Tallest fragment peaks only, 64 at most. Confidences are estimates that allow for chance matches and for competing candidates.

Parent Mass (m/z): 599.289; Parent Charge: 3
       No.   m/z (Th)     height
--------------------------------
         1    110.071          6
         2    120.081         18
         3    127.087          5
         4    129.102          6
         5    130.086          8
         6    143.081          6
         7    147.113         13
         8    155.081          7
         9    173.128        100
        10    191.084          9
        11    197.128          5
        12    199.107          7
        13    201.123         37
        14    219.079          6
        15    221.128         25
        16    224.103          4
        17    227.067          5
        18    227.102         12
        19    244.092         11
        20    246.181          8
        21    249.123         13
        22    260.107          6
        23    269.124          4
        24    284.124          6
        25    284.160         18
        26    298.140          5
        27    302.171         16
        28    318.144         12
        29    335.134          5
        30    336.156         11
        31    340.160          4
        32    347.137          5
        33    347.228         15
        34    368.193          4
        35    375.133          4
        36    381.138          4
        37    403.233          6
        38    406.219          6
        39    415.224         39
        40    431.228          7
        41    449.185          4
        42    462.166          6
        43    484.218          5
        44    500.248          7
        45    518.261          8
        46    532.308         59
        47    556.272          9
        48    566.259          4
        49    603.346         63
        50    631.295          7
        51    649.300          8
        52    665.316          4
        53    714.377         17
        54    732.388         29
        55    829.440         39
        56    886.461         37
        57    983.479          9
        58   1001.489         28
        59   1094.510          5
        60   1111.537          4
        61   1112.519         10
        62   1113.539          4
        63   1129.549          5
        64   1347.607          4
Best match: SLTFSMQDGPEAGQTVK 99%
Elemental formula: C76H122N20O28S
From protein: Bis(5'-adenosyl)-triphosphatase (FHIT, P49789)
Location: 77-93
Observed mass: 1794.845 Da
Residues whose order the peaks leave open: S1-L2, S5-M6, G13-Q14
Identified fragments: a2 = 173.128 | y6 = 603.346 | y5 = 532.308 | y8(2+) = 415.224 | y8 = 829.440 | b2 = 201.123 | y9 = 886.461 | y7 = 732.388 | y10 = 1001.489 | int TF-28 = 221.128 | imm F = 120.081 | b3-18 = 284.160 | y7-18 = 714.377 | b3 = 302.171 | y3 = 347.228 | y1 = 147.113 | int TF = 249.123 | int PE = 227.102 | int TFS-18 = 318.144 | int TFS = 336.156 | int QD = 244.092 | y11-17 = 1112.519 | y11-18(2+) = 556.272 | int SM-28 = 191.084 | y10-18 = 983.479 | y2 = 246.181 | b6-18 = 649.300 | b5-18 = 518.261 | y1-17 = 130.086 | b4-18 = 431.228 | int GP = 155.081 | int PE-28 = 199.107 | int MQ = 260.107 | int GPE = 284.124 | y8-18(2+) = 406.219 | y1-18 = 129.102 | int SMQD = 462.166 | int SM = 219.079 | y11 = 1129.549 | int GP-28 = 127.087 | int PEA = 298.140 | int SMQ = 347.137 | y13 = 1347.607 | y11-18 = 1111.537 | int MQD = 375.133

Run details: The sample was taken from Homo sapiens. The technique used to fragment the peptides was HCD.